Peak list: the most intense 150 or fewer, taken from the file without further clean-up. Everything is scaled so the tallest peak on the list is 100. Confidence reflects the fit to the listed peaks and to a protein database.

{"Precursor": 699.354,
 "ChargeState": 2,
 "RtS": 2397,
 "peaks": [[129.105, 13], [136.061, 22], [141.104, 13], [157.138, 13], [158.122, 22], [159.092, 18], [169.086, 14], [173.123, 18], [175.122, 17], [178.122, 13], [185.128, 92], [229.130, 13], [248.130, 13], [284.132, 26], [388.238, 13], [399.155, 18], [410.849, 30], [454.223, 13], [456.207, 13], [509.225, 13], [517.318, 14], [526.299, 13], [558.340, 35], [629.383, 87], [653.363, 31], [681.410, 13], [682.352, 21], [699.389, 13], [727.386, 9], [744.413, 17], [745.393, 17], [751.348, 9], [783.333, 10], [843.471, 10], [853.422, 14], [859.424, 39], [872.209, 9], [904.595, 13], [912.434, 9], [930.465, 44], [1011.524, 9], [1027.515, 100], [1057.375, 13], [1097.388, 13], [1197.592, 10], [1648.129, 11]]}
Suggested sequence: LAADPADDAGLAAAR
Confidence: secure
Modifications: none
Bond coverage: 9 of 14
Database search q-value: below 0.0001
From protein: ABC-type dipeptide/oligopeptide/nickel transport systems, periplasmic components (Cgl1099, Q8NRF0)
Location: 357-371
Organism: Corynebacterium glutamicum
Order not fixed by the main ion series: L1-A2, A3-D4, G10-L11
Fragment ions: 1027.52 = y11 | 185.13 = b2 | 629.38 = y7 | 930.47 = y10 | 859.42 = y9 | 558.34 = y6 | 399.16 = internal DPAD | 175.12 = y1 | 744.41 = y8 | 229.13 = y2-NH3 | 388.24 = y4 | 727.39 = y8-NH3

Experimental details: In terms of species, the sample is from Corynebacterium glutamicum ATCC 13032. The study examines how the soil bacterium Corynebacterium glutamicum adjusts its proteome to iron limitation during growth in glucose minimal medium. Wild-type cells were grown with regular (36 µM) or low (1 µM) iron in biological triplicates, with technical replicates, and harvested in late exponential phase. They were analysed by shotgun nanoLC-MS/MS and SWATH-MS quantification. Sample conditions: strain: ATCC 13032; genotype: wild type; material: cells; medium: glucose minimal medium; time: late exponential phase; treatment: regular iron; dose: 36 µM iron. Digestion: trypsin. The experiment used TripleTOF 6600 as its mass spectrometer.